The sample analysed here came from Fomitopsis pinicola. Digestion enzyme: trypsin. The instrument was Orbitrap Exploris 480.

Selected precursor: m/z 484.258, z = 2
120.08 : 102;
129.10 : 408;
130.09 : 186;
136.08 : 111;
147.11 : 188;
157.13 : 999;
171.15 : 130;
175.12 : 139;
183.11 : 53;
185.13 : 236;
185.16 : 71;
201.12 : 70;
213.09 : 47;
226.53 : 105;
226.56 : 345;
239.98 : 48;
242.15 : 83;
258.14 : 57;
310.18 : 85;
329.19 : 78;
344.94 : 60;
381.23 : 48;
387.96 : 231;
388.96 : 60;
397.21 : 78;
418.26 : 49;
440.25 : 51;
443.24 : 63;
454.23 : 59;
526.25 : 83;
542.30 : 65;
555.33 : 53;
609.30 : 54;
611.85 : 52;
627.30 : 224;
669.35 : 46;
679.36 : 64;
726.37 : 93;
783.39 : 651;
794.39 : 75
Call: ALGVTESYK - 99%
Modifications: none | Theoretical neutral mass: 966.5022 Da | Explained intensity: 64% | Backbone bonds with an ion: 7 of 8 | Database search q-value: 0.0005 | Protein: CCT-beta (FOMPIDRAFT_1169112, S8EZH2) | Location: 483-491 | Observed mass: 966.501 Da
Fragment annotation: a2 157.13 | y7 783.39 | y1-H2O 129.10 | b2 185.13 | y5 627.30 | y1 147.11 | y1-NH3 130.09 | imm(Y) 136.08 | y6 726.37 | y2 310.18 | y4 526.25 | b3 242.15 | y3 397.21 | int(VT) 201.12 | int(GVT) 258.14 | y5-H2O 609.30 | int(VT-H2O) 183.11
Likely also present: VVEM[Oxidation]ALDHVNPGR/3 at m/z 484.91, with y1 175.12 | y3 329.19 | y4 443.24 | y6 679.36 | y7 794.39